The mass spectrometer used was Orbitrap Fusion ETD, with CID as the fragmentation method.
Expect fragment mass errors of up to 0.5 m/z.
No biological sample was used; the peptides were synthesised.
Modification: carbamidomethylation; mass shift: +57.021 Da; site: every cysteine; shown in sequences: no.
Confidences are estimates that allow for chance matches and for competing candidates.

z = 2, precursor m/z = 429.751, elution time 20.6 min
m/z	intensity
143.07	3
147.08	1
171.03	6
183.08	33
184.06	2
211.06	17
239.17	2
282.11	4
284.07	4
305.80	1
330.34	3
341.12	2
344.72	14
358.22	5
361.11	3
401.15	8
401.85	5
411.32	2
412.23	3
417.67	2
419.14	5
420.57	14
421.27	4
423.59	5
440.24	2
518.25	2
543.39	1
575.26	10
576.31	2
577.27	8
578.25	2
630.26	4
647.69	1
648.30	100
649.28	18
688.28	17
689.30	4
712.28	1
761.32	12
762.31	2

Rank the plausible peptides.
PIASETLK (prob. 98%)

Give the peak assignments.
147.08  y1
183.08  a2
211.06  b2
282.11  b3
341.12  a4
361.11  y3
420.57  prec-H2O 2+
577.27  y5
578.25  y5 isotope
630.26  y6-H2O
648.30  y6
649.28  y6 isotope
712.28  b7
761.32  y7
762.31  y7 isotope

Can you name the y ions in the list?
y1, y3, y5, y6 and y7.

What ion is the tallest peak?
Assignment for m/z 648.30: y6, i.e. the last 6 residues (ASETLK), charge 1+.

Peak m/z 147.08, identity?
The signal at m/z 147.08 corresponds to y1, namely the last residue (K), charge 1+.